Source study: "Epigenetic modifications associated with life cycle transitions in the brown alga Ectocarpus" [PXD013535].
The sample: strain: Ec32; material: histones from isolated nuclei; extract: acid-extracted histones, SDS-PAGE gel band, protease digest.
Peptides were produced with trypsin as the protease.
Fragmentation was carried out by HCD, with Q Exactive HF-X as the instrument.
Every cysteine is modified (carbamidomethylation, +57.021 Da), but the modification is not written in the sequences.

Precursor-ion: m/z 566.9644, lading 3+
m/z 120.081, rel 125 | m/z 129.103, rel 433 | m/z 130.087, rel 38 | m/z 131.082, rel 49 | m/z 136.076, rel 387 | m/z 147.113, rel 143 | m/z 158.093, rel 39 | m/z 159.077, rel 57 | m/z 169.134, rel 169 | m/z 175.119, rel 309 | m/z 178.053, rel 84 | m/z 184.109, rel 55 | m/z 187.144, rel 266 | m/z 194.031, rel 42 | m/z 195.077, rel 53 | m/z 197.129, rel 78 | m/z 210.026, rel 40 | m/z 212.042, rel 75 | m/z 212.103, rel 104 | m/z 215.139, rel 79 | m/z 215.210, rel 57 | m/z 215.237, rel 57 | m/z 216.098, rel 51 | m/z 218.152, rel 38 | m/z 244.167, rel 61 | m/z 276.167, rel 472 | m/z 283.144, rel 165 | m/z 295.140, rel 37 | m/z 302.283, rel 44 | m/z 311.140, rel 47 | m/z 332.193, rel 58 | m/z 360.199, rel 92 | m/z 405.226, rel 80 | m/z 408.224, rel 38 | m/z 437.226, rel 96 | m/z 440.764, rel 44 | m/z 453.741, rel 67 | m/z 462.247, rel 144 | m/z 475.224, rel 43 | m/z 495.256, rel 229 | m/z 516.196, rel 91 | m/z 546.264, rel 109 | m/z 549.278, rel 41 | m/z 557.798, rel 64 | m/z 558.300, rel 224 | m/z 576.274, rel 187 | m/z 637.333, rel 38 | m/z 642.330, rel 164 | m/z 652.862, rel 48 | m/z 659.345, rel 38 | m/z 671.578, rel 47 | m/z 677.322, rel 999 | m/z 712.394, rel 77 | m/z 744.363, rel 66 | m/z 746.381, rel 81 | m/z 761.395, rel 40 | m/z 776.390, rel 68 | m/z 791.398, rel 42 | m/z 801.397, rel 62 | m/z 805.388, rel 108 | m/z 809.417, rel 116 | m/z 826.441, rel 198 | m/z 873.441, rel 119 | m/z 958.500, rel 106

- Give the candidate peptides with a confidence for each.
  NPTLKGTNPVTNADTR [0.99]

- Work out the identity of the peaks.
  internal GT-CO at 131.08, y1-NH3 at 158.09, internal GT at 159.08, internal PV-CO at 169.13, y1 at 175.12, a2 at 184.11, internal TL-CO at 187.14, b2-NH3 at 195.08, internal PV at 197.13, b2 at 212.10, internal TL at 215.14, internal TN at 216.10, y2 at 276.17, b3-H2O at 295.14, b4-H2O at 408.22, y8++ at 437.23, b9-NH3++ at 453.74, b9++ at 462.25, y5 at 576.27, y12++ at 637.33, y6 at 677.32, b7 at 712.39, y7 at 776.39, b8-NH3 at 809.42, b8 at 826.44, y8 at 873.44

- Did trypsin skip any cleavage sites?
  Cleavage was missed after K5, for a total of 1.

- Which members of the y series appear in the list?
  y1, y2, y5, y6, y7, y8 and y12.